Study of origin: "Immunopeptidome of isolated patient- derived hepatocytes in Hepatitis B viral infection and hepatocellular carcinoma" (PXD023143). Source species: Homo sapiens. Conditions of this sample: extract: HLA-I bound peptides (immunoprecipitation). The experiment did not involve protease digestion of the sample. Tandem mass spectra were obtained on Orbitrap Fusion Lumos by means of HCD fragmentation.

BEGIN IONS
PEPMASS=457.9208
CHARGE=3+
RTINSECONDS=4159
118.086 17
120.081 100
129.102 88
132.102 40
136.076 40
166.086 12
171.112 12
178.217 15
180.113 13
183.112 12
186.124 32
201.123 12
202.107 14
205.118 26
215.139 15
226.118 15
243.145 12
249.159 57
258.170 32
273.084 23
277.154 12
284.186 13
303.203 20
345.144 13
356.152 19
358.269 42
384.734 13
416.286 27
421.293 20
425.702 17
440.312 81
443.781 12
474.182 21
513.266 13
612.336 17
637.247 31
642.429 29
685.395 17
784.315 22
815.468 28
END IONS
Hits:
1. NDEELNKLLGKV - 90%
Modifications: none
Formula: C59H102N16O21
Calculated monoisotopic mass: 1370.7405 Da
Precursor error: +0.0 ppm
Explained intensity: 6%
Backbone bonds with an ion: 3 of 11
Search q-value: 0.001
Residues the ladder does not order: N1-L8, G10-K11
Matched peaks: 118.086 = y1; 303.203 = y3; 416.286 = y4